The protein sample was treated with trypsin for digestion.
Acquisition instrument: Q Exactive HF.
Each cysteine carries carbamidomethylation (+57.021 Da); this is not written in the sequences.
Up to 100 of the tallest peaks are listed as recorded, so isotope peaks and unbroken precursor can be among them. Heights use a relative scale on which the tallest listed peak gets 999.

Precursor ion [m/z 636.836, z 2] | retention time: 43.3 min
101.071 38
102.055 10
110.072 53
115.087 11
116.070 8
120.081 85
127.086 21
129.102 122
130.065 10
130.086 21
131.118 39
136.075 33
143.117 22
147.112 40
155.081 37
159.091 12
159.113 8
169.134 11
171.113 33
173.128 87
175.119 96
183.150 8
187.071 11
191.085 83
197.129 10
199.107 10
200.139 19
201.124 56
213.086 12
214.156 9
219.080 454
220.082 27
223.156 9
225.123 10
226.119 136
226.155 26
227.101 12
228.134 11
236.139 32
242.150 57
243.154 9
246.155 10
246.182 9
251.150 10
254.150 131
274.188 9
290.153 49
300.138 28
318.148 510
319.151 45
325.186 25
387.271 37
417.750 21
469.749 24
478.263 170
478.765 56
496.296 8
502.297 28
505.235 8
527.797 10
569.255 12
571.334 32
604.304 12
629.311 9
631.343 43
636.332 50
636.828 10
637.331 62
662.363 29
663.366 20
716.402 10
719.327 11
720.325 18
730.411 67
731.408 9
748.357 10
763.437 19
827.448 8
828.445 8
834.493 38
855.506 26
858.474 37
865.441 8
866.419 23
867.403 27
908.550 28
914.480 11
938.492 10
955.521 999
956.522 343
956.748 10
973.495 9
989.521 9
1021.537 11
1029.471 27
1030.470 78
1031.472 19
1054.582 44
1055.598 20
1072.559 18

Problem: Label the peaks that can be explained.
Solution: y1 (175.119) | y2 (274.188) | y3 (387.271) | y4 (502.297) | y5 (631.343) | y6 (730.411) | y7 (858.474) | y8 (955.521) | y8²⁺ (478.263) | y9 (1054.582) | y9²⁺ (527.797) | b2 (219.080) | b3 (318.148) | y8-NH3 (938.492) | y8-NH3²⁺ (469.749) | b2-CH4SO (155.081) | b3-CH4SO (254.150) | b3-H2O (300.138) | a2 (191.085) | a3 (290.153) | AV-CO internal (143.117) | VP-CO internal (169.134) | AV internal (171.113) | VP internal (197.129) | QV-CO internal (200.139) | PQ internal (226.119) | QV internal (228.134) | VPQ internal (325.186) | PQVED internal (569.255) | Imm-Q (101.071) | Imm-E (102.055) | b2 13C (220.082) | b3 13C (319.151) | y8²⁺ 13C (478.765) | y6 13C (731.408) | y8 13C (956.522)

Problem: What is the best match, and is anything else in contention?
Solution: M(+15.99)AVPQVEDIVR
Reliability: 99%
Alternative assignments: none close

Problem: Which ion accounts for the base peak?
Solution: m/z 955.521 corresponds to y8, i.e. the last 8 residues (PQVEDIVR), charge 1+.

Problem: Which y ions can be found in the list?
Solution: y1, y2, y3, y4, y5, y6, y7, y8 and y9.

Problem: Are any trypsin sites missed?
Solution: No site was missed.